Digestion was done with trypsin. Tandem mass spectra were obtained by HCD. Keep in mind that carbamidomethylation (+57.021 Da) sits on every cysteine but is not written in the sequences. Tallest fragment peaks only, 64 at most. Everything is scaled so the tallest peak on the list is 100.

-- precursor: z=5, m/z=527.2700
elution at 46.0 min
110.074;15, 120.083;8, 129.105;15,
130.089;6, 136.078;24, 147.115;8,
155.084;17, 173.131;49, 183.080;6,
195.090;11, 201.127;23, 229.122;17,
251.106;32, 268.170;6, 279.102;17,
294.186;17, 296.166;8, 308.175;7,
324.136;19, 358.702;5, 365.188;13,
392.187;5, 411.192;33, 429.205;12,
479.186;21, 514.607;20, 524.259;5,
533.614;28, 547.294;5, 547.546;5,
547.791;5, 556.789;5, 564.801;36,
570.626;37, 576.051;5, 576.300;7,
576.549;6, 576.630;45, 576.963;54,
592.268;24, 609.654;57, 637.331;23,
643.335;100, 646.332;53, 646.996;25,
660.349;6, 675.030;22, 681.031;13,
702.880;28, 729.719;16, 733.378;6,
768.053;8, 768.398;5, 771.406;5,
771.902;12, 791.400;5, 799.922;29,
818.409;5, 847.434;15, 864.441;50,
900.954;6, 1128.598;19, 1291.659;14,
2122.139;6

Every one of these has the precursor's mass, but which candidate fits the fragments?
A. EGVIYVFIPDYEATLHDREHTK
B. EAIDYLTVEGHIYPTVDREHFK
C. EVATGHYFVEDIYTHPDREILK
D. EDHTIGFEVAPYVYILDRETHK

Candidate B: EAIDYLTVEGHIYPTVDREHFK. b and y ions that find a matching peak: 1 for A, 19 for B, 4 for C and 1 for D.

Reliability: 99%
Peaks accounted for: 110.074 -> immonium H | 120.083 -> immonium F | 129.105 -> y1-H2O | 130.089 -> y1-NH3 | 136.078 -> immonium Y | 147.115 -> y1 | 173.131 -> internal-TV-CO | 183.080 -> b2-H2O | 195.090 -> internal-GH | 201.127 -> internal-TV | 229.122 -> internal-ID | 251.106 -> internal-DY-CO | 279.102 -> internal-DY | 294.186 -> y2 | 296.166 -> b3-H2O | 308.175 -> internal-GHI | 324.136 -> internal-EGH | 358.702 -> y5++ | 392.187 -> internal-IDY | 411.192 -> b4-H2O | 429.205 -> b4 | 514.607 -> y12+++ | 533.614 -> y13+++ | 564.801 -> y9++ | 576.630 -> y14+++ | 576.963 -> y14+++ M+1 | 592.268 -> b5 | 609.654 -> y15+++ | 637.331 -> y10-H2O++ | 643.335 -> y16+++ | 646.332 -> y10++ | 681.031 -> y17+++ | 702.880 -> y11++ | 771.406 -> y12++ | 791.400 -> y13-NH3++ | 799.922 -> y13++ | 864.441 -> y14++ | 1128.598 -> y9 | 1291.659 -> y10